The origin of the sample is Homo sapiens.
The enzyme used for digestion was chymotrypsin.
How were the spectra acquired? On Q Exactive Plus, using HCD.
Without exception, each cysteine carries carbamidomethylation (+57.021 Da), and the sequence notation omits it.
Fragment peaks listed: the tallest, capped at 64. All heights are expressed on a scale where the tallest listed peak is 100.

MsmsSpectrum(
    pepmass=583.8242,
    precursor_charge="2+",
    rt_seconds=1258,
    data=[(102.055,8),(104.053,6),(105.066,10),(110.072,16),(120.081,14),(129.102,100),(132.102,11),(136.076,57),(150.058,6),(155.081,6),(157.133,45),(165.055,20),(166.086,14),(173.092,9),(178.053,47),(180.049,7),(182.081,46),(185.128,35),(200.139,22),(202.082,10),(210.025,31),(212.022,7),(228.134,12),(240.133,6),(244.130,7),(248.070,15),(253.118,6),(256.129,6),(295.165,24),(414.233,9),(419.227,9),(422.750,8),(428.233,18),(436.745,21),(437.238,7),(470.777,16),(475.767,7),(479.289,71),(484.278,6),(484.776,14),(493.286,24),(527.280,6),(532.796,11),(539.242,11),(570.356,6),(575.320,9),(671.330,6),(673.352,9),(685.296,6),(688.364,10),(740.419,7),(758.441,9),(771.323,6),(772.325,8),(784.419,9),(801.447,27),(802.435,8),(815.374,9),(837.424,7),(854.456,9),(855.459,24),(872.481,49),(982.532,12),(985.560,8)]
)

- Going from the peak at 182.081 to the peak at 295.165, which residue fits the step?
  A gap of 113.084 fits leucine or isoleucine (L/I), residue mass 113.084.

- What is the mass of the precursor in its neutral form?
  That works out to 1165.634 Da: (m/z − 1.00728) × 2.

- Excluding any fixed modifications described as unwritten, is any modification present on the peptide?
  Negative.

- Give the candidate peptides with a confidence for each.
  LAKKETSNLY
Conf.: secure, 99%

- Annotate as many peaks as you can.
  y_1 182.081, y_2 295.165, y_8 982.532, y_9++ 527.280, b_2 185.128, b_5 570.356, b_7 758.441, b_8 872.481, b_8++ 436.745, b_9 985.560, b_9++ 493.286, b_7-H2O 740.419, b_8-NH3 855.459, b_8-NH3++ 428.233, b_9-H2O++ 484.278, b_9-NH3++ 484.776, a_2 157.133, parent-NH3++ 575.320, imm. E 102.055, imm. Y 136.076

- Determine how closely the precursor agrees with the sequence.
  The calculated m/z comes out at 583.8244, for an error of -0.4 ppm.

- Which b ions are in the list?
  b2, b5, b7, b8 and b9.